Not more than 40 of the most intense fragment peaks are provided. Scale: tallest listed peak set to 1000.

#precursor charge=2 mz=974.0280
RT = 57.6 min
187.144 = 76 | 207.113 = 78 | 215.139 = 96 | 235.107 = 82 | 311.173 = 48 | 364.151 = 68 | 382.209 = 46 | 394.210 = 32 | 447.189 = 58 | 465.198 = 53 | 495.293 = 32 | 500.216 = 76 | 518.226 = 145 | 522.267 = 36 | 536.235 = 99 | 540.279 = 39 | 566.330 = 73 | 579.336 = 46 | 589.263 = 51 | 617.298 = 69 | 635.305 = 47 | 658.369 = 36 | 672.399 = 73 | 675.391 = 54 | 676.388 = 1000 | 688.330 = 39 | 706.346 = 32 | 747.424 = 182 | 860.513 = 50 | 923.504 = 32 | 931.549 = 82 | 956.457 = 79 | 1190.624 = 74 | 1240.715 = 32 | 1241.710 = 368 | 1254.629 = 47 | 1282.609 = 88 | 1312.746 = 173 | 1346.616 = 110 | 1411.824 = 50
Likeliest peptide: SFETAVAPNVALAPPAQQK[+8.0142] (0.99)
Modified residues: a heavy SILAC label on K19 | Molecular formula: C81[13C]6H139N21[15N]2O27 | Mass error: +3.2 ppm | Protein: Ski oncogene (SKI, P12755) | Position in protein: 410-428 | Species: Homo sapiens | Observed mass: 1946.041 Da | Residues whose order the peaks leave open: S1-F2, P8-V10, P15-K19
Fragment assignments: 207.11 -> a2; 235.11 -> b2; 311.17 -> internal PNV; 364.15 -> b3; 382.21 -> internal VAPN; 394.21 -> internal PPAQ; 447.19 -> b4-H2O; 465.20 -> b4; 495.29 -> internal PNVAL; 518.23 -> b5-H2O; 522.27 -> internal PPAQQ; 536.24 -> b5; 566.33 -> internal PNVALA; 579.34 -> y5; 617.30 -> b6-H2O; 635.31 -> b6; 676.39 -> y6; 688.33 -> b7-H2O; 706.35 -> b7; 747.42 -> y7; 860.51 -> y8; 931.55 -> y9; 1241.71 -> y12; 1254.63 -> b13-NH3; 1312.75 -> y13; 1411.82 -> y14

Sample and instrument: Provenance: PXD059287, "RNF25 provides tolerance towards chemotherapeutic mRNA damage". Derived from Homo sapiens. Proteolysis was carried out with trypsin. These are HCD spectra acquired on Q Exactive Plus.